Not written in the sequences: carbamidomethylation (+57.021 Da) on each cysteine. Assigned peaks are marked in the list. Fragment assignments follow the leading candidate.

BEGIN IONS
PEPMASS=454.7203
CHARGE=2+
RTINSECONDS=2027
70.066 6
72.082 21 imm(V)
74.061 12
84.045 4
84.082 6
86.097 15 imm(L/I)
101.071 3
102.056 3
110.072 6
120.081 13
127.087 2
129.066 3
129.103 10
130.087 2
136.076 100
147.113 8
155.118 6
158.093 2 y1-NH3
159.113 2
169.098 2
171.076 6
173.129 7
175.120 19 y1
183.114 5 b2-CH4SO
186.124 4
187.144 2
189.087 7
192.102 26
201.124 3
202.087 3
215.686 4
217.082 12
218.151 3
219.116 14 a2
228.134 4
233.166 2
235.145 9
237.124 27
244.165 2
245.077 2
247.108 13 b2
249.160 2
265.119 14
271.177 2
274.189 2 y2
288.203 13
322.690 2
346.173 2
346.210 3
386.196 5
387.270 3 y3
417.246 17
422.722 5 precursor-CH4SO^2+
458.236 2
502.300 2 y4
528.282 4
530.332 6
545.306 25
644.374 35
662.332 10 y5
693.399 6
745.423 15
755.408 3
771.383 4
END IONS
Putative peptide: M[Oxidation]VCDLVR
Confidence: 0.99
Other candidates: none in contention
Formula: C36H65N11O12S2
Calculated monoisotopic mass: 907.4256 Da
Precursor mass error: +0.5 ppm
Bonds covered: 5 of 6
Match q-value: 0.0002
Source protein: Ornithine cyclodeaminase (OCD, D8LRH6)
Protein positions: 274-280
Species: Ectocarpus siliculosus
Precursor neutral mass: 907.426 Da
Residues the ladder does not order: M1-V2
Likely also present: TDYLAGAAK/2 at m/z 455.24, with y1 at 147.11, b2 at 217.08, y2 at 218.15, y4 at 346.21, y5 at 417.25, y6 at 530.33, y7 at 693.40

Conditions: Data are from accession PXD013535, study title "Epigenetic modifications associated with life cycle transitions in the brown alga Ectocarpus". In terms of species, the sample is from Ectocarpus siliculosus. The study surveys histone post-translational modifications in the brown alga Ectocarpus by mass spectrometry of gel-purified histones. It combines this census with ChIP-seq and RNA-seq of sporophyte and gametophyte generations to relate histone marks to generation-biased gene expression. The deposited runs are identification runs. Sample conditions: strain: Ec32; material: histones from isolated nuclei; extract: acid-extracted histones, SDS-PAGE gel band, protease digest. Proteins were proteolysed with trypsin. The peptide ions were fragmented by HCD; the mass spectrometer was Q Exactive HF-X.